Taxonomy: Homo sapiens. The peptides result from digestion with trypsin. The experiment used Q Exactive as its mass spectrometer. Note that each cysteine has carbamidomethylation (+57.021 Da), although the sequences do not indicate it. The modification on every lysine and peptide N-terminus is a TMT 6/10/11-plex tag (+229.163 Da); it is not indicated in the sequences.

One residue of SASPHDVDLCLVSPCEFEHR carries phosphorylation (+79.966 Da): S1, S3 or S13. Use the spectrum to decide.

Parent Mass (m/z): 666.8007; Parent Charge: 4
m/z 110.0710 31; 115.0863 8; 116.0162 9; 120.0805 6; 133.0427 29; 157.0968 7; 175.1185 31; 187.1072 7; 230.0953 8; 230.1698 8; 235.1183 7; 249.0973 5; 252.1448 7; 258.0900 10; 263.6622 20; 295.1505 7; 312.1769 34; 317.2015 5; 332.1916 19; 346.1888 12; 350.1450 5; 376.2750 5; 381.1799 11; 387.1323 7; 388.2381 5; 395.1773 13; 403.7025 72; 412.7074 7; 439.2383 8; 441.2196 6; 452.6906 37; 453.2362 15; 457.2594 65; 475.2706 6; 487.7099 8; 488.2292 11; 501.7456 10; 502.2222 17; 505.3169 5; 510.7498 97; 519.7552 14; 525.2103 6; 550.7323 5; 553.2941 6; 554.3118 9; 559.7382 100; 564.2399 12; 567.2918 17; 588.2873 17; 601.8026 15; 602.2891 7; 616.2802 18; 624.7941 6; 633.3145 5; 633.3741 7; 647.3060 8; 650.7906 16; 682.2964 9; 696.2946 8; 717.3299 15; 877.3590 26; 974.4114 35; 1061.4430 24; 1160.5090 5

Site: S3. Peptide: SAS(+79.97)PHDVDLCLVSPCEFEHR. Placement on S3 fits b1 at 317.2015 and b2 at 388.2381; placement on S1 does not. b6 2+ at 452.6906, b8 2+ at 559.7382 and y8 at 1061.4430 can be explained by S3 but not by S13.

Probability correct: 99%
Ions assigned: 175.12 is y1, 312.18 is y2, 441.22 is y3, 588.29 is y4, 717.33 is y5, 877.36 is y6, 974.41 is y7, 487.71 is y7 2+, 1061.44 is y8, 1160.51 is y9, 317.20 is b1, 388.24 is b2, 395.18 is b5 2+, 452.69 is b6 2+, 502.22 is b7 2+, 559.74 is b8 2+, 616.28 is b9 2+, 696.29 is b10 2+, 295.15 is y2-NH3, 457.26 is b3-H3PO4, 554.31 is b4-H3PO4, 346.19 is b5-H3PO4 2+, 403.70 is b6-H3PO4 2+, 453.24 is b7-H3PO4 2+, 510.75 is b8-H3PO4 2+, 550.73 is b8-H2O 2+, 567.29 is b9-H3PO4 2+, 647.31 is b10-H3PO4 2+, 187.11 is int. VS, 230.10 is int. PC-CO, 235.12 is int. PH, 258.09 is int. PC, 350.15 is int. PHD, 387.13 is int. PCE, 564.24 is int. PHDVD, 110.07 is immonium H, 120.08 is immonium F, 133.04 is immonium C(cam), 230.17 is intact tag